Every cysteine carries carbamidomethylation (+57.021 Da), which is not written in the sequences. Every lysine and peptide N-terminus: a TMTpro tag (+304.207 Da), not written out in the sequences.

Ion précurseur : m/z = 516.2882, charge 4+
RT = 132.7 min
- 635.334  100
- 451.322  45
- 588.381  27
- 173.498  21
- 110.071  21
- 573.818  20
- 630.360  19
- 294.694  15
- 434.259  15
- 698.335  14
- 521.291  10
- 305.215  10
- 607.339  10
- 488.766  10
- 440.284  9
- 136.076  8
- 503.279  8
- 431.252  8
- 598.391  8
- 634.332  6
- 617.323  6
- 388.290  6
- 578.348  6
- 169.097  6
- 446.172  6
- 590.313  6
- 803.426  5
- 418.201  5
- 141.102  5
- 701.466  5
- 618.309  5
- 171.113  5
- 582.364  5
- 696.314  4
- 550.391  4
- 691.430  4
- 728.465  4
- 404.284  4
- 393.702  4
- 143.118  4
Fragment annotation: Imm-H at 110.071, internal-PA-CO at 141.102, internal-LG-CO at 143.118, internal-PA at 169.097, internal-LG at 171.113, y2++ at 294.694, whole tag at 305.215, y4++ at 431.252, b1 at 434.259, internal-GIDC at 446.172, y1 at 451.322, y5++ at 488.766, b2-H2O at 503.279, b2 at 521.291, y7++ at 573.818, y2 at 588.381, a3 at 607.339, b3-H2O at 617.323, b3-NH3 at 618.309, y8++ at 630.360, b3 at 635.334, y3 at 701.466, b5 at 803.426
Possible sequences:
1. ESNPALGIDCLHK, almost certain, 99%
Formula: C77[13C]14H150N20[15N]4O27S
Theoretical neutral mass: 2061.1174 Da
Precursor mass error: +3.0 ppm
Matched intensity: 76%
Protein: T-complex protein 1 subunit epsilon (Cct5, P80316)
Organism: Mus musculus
Observed mass: 2061.124 Da

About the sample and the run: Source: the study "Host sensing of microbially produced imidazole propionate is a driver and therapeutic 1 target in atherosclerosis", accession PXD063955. Material from Mus musculus was analysed. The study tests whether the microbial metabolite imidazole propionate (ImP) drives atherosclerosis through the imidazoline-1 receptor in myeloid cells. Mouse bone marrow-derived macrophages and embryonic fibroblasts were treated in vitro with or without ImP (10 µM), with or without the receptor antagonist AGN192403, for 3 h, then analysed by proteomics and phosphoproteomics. The digesting enzyme was trypsin. Spectra from Orbitrap Fusion, fragmentation method HCD.